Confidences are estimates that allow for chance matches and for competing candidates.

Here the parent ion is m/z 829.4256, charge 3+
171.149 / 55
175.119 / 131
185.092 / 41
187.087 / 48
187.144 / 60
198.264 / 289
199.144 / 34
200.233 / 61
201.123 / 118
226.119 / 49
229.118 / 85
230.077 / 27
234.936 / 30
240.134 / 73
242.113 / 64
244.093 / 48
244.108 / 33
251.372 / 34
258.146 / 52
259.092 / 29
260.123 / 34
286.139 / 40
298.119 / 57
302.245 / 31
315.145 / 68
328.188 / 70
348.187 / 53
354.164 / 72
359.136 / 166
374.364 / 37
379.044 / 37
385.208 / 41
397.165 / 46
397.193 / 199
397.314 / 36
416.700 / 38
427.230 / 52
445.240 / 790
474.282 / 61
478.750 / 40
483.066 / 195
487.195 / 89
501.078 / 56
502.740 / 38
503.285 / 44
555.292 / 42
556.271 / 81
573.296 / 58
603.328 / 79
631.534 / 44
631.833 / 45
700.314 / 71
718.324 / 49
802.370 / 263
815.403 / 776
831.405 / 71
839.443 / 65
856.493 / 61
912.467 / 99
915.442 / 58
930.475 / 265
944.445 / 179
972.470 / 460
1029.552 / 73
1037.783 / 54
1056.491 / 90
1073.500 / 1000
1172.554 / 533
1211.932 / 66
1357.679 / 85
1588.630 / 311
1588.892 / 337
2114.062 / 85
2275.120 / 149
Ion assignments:
y3 348.187
y4 445.240
y5 573.296
y7 802.370
y8 915.442
y9 972.470
y20 2114.062
b3 260.123
b7 718.324
b8 831.405
b9 930.475
b10 1029.552
y4-H2O 427.230
y5-H2O 555.292
y5-NH3 556.271
y10-NH3 1056.491
b3-H2O 242.113
b7-H2O 700.314
b9-H2O 912.467
int. GVT-H2O 240.134
int. GVT 258.146
int. VEG 286.139
int. DIV 328.188
int. VVEG 385.208
Call: TGTLTEDIVVVEGVTGLNDQPSNK [near certain]
Explained intensity: 33%
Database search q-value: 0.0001
Source protein: Cation-transporting ATPase (A0A3Q0KRW0)
Position in protein: 486-509
Observed mass: 2485.255 Da

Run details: The sample derives from Schistosoma mansoni. Recorded for this sample: material: esophageal fragment; time: adult, 45 days after mouse infection. Proteins were subjected to digestion with trypsin.